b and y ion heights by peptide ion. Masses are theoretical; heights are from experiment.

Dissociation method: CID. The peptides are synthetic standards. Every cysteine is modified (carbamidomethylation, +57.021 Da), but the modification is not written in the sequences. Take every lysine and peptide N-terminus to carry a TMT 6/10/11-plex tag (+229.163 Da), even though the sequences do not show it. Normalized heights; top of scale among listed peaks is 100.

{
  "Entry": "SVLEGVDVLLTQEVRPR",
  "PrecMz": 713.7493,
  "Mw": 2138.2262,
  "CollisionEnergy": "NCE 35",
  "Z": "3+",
  "ions": [[264.174, 22, "y4++"], [272.172, 20, "y2+"], [317.202, 10, "b1+"], [328.696, 3, "y5++"], [392.725, 3, "y6++"], [416.271, 15, "b2+"], [428.273, 3, "y3+"], [443.249, 6, "y7++"], [499.791, 5, "y8++"], [527.341, 14, "y4+"], [529.355, 22, "b3+"], [556.333, 5, "y9++"], [605.867, 76, "y10++"], [656.384, 8, "y5+"], [658.397, 39, "b4+"], [663.380, 5, "y11++"], [715.419, 12, "b5+"], [741.425, 24, "y13++"], [784.442, 12, "y6+"], [805.947, 11, "y14++"], [814.487, 16, "b6+"], [862.489, 26, "y15++"], [885.490, 21, "y7+"], [912.023, 17, "y16++"], [929.514, 100, "b7+"], [934.538, 52, "b15++"], [983.065, 26, "b16++"], [998.574, 11, "y8+"], [1028.583, 36, "b8+"], [1111.658, 4, "y9+"], [1141.667, 19, "b9+"], [1210.727, 5, "y10+"], [1254.751, 6, "b10+"], [1325.754, 2, "y11+"], [1355.798, 1, "b11+"], [1612.900, 5, "b13+"]]
}

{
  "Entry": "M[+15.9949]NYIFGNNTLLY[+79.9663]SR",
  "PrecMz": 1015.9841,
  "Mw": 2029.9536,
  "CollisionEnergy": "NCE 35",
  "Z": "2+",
  "ions": [[377.206, 16, "b1+"], [473.723, 8, "y7++"], [491.249, 11, "b2+"], [505.181, 37, "y3+"], [530.745, 4, "y8++"], [559.255, 6, "y9++"], [618.265, 32, "y4+"], [654.312, 38, "b3+"], [689.332, 4, "y11++"], [731.349, 28, "y5+"], [767.396, 70, "b4+"], [770.863, 4, "y12++"], [827.885, 11, "y13++"], [832.396, 36, "y6+"], [914.464, 50, "b5+"], [946.439, 46, "y7+"], [971.486, 37, "b6+"], [1060.482, 21, "y8+"], [1085.529, 20, "b7+"], [1117.504, 79, "y9+"], [1199.572, 16, "b8+"], [1264.572, 100, "y10+"], [1300.619, 16, "b9+"], [1377.656, 33, "y11+"], [1413.703, 28, "b10+"], [1526.787, 28, "b11+"], [1540.720, 18, "y12+"], [1654.762, 29, "y13+"], [1769.817, 7, "b12+"], [1856.849, 5, "b13+"]]
}

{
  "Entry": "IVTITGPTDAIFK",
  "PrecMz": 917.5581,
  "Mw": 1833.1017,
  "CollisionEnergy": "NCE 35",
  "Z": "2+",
  "ions": [[343.254, 23, "b1+"], [376.276, 14, "y1+"], [442.323, 32, "b2+"], [523.344, 32, "y2+"], [543.370, 46, "b3+"], [636.428, 12, "y3+"], [656.454, 48, "b4+"], [707.465, 79, "y4+"], [757.502, 57, "b5+"], [814.524, 29, "b6+"], [822.492, 6, "y5+"], [1012.624, 4, "b8+"], [1020.593, 43, "y7+"], [1077.614, 77, "y8+"], [1127.651, 51, "b9+"], [1178.662, 100, "y9+"], [1198.688, 11, "b10+"], [1291.746, 25, "y10+"], [1311.772, 19, "b11+"], [1392.794, 45, "y11+"], [1458.841, 10, "b12+"], [1491.862, 38, "y12+"]]
}

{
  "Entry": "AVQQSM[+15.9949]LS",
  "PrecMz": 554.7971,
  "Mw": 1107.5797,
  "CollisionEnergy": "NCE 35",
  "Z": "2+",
  "ions": [[219.134, 19, "y2+"], [366.169, 6, "y3+"], [400.276, 19, "b2+"], [453.201, 12, "y4+"], [528.334, 22, "b3+"], [581.260, 9, "y5+"], [656.393, 34, "b4+"], [709.319, 19, "y6+"], [743.425, 16, "b5+"], [890.460, 100, "b6+"]]
}

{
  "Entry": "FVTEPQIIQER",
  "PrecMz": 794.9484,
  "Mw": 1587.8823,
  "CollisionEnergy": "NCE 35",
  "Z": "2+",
  "ions": [[377.239, 19, "b1+"], [432.220, 2, "y3+"], [476.307, 15, "b2+"], [545.304, 3, "y4+"], [577.355, 8, "b3+"], [658.388, 87, "y5+"], [706.397, 33, "b4+"], [883.500, 40, "y7+"], [931.509, 100, "b6+"], [1012.542, 6, "y8+"], [1044.593, 9, "b7+"], [1113.590, 32, "y9+"], [1157.677, 8, "b8+"], [1212.658, 12, "y10+"], [1285.735, 2, "b9+"], [1414.778, 8, "b10+"]]
}

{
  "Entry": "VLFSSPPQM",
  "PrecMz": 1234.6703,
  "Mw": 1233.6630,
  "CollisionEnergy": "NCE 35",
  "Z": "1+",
  "ions": [[375.170, 2, "y3+"], [442.323, 19, "b2+"], [472.222, 37, "y4+"], [559.254, 2, "y5+"], [589.391, 34, "b3+"], [646.286, 2, "y6+"], [676.423, 43, "b4+"], [763.455, 100, "b5+"], [793.355, 1, "y7+"], [860.508, 2, "b6+"], [906.439, 5, "y8+"], [957.561, 1, "b7+"], [1085.619, 29, "b8+"]]
}

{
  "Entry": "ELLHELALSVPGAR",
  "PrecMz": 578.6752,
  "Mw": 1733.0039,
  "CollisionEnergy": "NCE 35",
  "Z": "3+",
  "ions": [[586.331, 100, "y6+"], [699.415, 77, "y7+"], [722.440, 13, "b4+"], [770.452, 63, "y8+"], [883.536, 27, "y9+"], [1012.579, 10, "y10+"]]
}

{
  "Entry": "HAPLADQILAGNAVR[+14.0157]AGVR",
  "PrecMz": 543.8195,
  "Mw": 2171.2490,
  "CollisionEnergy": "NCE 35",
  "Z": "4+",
  "ions": [[175.119, 1, "y1+"], [268.163, 4, "b3++"], [324.705, 11, "b4++"], [336.219, 1, "y6++"], [360.224, 13, "b5++"], [367.229, 4, "b1+"], [371.738, 1, "y7++"], [402.246, 3, "y4+"], [404.251, 3, "y12+++"], [417.737, 20, "b6++"], [428.759, 3, "y8++"], [438.266, 13, "b2+"], [446.937, 3, "y13+++"], [457.270, 37, "y9++"], [481.766, 100, "b7++"], [485.279, 3, "y14+++"], [492.789, 73, "y10++"], [508.958, 1, "y15+++"], [535.319, 4, "b3+"], [538.309, 7, "b8++"], [549.331, 29, "y11++"], [579.004, 14, "y17+++"], [594.851, 33, "b9++"], [602.683, 2, "y18+++"], [605.873, 52, "y12++"], [630.369, 23, "b10++"], [648.403, 6, "b4+"], [658.880, 2, "b11++"], [669.902, 19, "y13++"], [671.431, 5, "y6+"], [719.440, 13, "b5+"], [727.415, 17, "y14++"], [751.420, 1, "b13++"], [762.934, 13, "y15++"], [819.476, 2, "y16++"], [834.467, 5, "b6+"], [962.526, 4, "b7+"]]
}

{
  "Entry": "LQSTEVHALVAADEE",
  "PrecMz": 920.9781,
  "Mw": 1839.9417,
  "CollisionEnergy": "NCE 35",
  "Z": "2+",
  "ions": [[343.254, 3, "b1+"], [392.130, 1, "y3+"], [463.167, 1, "y4+"], [471.313, 2, "b2+"], [512.785, 26, "b7++"], [534.204, 10, "y5+"], [548.303, 100, "b8++"], [558.345, 2, "b3+"], [591.786, 2, "y11++"], [604.845, 92, "b9++"], [633.273, 7, "y6+"], [654.380, 99, "b10++"], [659.393, 2, "b4+"], [689.898, 72, "b11++"], [725.417, 25, "b12++"], [746.357, 5, "y7+"], [782.930, 84, "b13++"], [788.435, 22, "b5+"], [817.394, 4, "y8+"], [847.452, 64, "b14++"], [887.504, 34, "b6+"], [954.453, 9, "y9+"], [1024.562, 18, "b7+"], [1053.521, 5, "y10+"], [1095.600, 18, "b8+"], [1208.684, 19, "b9+"], [1307.752, 15, "b10+"], [1378.789, 2, "b11+"]]
}

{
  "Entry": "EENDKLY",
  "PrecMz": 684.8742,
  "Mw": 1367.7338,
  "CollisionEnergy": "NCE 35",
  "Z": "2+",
  "ions": [[359.213, 10, "b1+"], [488.255, 14, "b2+"], [505.771, 1, "y6++"], [537.795, 48, "b5++"], [594.337, 79, "b6++"], [602.298, 7, "b3+"], [652.423, 100, "y3+"], [717.325, 98, "b4+"], [767.450, 5, "y4+"], [881.493, 15, "y5+"], [1010.536, 12, "y6+"]]
}

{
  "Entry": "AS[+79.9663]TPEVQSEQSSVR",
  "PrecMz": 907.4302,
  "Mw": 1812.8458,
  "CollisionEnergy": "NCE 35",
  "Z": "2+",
  "ions": [[301.207, 14, "b1+"], [361.219, 3, "y3+"], [448.251, 5, "y4+"], [468.206, 9, "b2+"], [569.253, 6, "b3+"], [576.310, 20, "y5+"], [623.307, 2, "y11++"], [666.306, 2, "b4+"], [705.353, 7, "y6+"], [757.330, 1, "y13++"], [792.385, 19, "y7+"], [795.349, 10, "b5+"], [894.417, 7, "b6+"], [920.443, 14, "y8+"], [1019.512, 25, "y9+"], [1022.476, 10, "b7+"], [1148.554, 5, "y10+"], [1238.550, 5, "b9+"], [1245.607, 100, "y11+"], [1346.655, 54, "y12+"], [1366.609, 5, "b10+"], [1513.653, 3, "y13+"], [1540.673, 2, "b12+"], [1639.741, 2, "b13+"]]
}

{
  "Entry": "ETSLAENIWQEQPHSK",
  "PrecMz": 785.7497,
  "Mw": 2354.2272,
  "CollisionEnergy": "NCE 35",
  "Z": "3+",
  "ions": [[300.687, 2, "y3++"], [349.213, 13, "y4++"], [359.213, 3, "b1+"], [376.276, 12, "y1+"], [413.243, 2, "y5++"], [460.260, 2, "b2+"], [463.308, 27, "y2+"], [477.764, 3, "y6++"], [541.793, 4, "y7++"], [547.292, 3, "b3+"], [600.367, 15, "y3+"], [634.833, 8, "y8++"], [660.377, 11, "b4+"], [691.375, 4, "y9++"], [697.419, 100, "y4+"], [731.414, 17, "b5+"], [748.396, 5, "y10++"], [812.918, 3, "y11++"], [825.478, 7, "y5+"], [848.436, 1, "y12++"], [860.456, 17, "b6+"], [946.971, 6, "b14++"], [948.494, 2, "y14++"], [954.521, 14, "y6+"], [974.499, 29, "b7+"], [990.487, 12, "b15++"], [999.018, 2, "y15++"], [1082.579, 8, "y7+"], [1087.583, 62, "b8+"], [1268.658, 7, "y8+"], [1273.663, 14, "b9+"], [1401.721, 6, "b10+"], [1530.764, 7, "b11+"], [1658.822, 10, "b12+"]]
}